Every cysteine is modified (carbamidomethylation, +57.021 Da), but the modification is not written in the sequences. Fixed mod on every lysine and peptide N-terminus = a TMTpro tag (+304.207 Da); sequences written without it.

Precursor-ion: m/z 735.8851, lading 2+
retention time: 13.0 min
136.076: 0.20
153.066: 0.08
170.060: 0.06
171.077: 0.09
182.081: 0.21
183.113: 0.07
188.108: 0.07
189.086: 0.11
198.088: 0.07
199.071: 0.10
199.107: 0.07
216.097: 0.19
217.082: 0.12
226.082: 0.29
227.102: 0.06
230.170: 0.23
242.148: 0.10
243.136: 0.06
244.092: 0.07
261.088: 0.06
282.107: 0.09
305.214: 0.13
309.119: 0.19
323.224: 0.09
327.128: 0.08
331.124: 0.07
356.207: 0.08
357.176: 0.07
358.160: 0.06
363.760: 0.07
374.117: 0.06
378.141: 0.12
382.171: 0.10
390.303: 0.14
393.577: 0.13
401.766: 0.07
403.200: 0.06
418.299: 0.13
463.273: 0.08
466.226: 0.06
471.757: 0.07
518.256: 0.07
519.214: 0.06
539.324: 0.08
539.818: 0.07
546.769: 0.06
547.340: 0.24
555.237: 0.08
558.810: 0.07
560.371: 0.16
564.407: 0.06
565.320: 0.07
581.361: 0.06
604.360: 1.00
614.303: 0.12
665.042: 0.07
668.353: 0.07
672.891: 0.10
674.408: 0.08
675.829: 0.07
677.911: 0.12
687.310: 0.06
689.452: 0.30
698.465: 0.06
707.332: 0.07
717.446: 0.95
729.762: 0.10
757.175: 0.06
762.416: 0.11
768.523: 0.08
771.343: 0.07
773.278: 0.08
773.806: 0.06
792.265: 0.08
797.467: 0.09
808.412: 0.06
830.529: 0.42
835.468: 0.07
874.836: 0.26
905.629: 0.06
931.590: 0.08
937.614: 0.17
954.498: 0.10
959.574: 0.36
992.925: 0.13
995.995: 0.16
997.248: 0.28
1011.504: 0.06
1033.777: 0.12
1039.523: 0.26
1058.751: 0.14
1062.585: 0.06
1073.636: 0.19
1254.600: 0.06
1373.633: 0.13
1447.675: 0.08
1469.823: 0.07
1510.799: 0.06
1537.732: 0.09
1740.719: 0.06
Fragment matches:
y1	182.081
b1	418.299
b2	547.340
b3	604.360
b4	717.446
b5	830.529
b6	959.574
a1	390.303
a4	689.452
int(NTD)	331.124
int(LEN)	357.176
immonium Y	136.076
intact tag	305.214
Proposed peptide: LEGLLENTDY (secure)
Mods: only the fixed ones; Theoretical neutral mass: 1469.7574 Da; Mass error: -1.2 ppm; Share of listed intensity explained: 33%; Bond coverage: 7 of 9; From protein: Tenascin-R (TNR, Q92752); Residues: 1096-1105; Protein's organism: Homo sapiens; Precursor neutral mass: 1469.756 Da; Residues the ladder does not order: N7-D9

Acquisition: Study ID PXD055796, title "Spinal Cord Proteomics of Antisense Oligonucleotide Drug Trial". The analysed material came from Homo sapiens. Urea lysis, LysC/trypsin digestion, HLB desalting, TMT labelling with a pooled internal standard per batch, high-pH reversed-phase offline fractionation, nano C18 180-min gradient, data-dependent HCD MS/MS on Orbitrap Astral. Sample conditions: run type: fraction series; material: spinal cord tissue; extract: high-pH reversed-phase peptide fraction; fraction: 60. The peptides result from digestion with trypsin. The spectra come from Orbitrap Astral, and fragmentation was by HCD.